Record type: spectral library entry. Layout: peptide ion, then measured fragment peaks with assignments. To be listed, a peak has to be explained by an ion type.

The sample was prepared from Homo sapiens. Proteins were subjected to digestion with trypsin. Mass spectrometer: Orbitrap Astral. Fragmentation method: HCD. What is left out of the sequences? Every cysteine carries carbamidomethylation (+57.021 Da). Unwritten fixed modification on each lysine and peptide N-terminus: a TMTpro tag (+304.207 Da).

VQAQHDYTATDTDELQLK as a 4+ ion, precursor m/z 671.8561
• mass=110.071, height=25.56 (imm(H))
• mass=136.076, height=41.12 (imm(Y))
• mass=404.282, height=24.69 (b1)
• mass=434.748, height=19.34 (b5^2)
• mass=451.319, height=100.00 (y1)
• mass=492.263, height=19.63 (b6^2)
• mass=532.339, height=9.35 (b2)
• mass=564.407, height=51.85 (y2)
• mass=573.795, height=33.21 (b7^2)
• mass=615.315, height=19.71 (b8-18^2)
• mass=624.319, height=12.34 (b8^2)
• mass=650.830, height=10.21 (b9-18^2)
• mass=675.436, height=10.68 (y3-17)
• mass=701.353, height=14.07 (b10-18^2)
• mass=731.436, height=11.37 (b4)
• mass=875.913, height=11.00 (b13^2)
• mass=876.412, height=19.62 (b13^2 13C)
Confidence: firm

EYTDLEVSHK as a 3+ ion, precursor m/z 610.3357
• mass=110.071, height=30.31 (imm(H))
• mass=136.075, height=7.46 (imm(Y))
• mass=217.083, height=7.09 (internal-TD)
• mass=294.694, height=38.50 (y2^2)
• mass=305.212, height=9.26 (intact tag)
• mass=329.204, height=7.06 (y3-18^2)
• mass=338.207, height=10.50 (y3^2)
• mass=434.263, height=17.57 (b1)
• mass=451.319, height=48.68 (y1)
• mass=570.372, height=5.54 (y2-18)
• mass=588.383, height=27.55 (y2)
• mass=597.318, height=11.25 (b2)
• mass=675.412, height=58.74 (y3)
• mass=698.368, height=15.79 (b3)
• mass=795.395, height=10.53 (b4-18)
• mass=813.393, height=100.00 (b4)
• mass=926.482, height=31.56 (b5)
• mass=1055.529, height=37.07 (b6)
• mass=1223.634, height=8.79 (b8-18)
Confidence: firm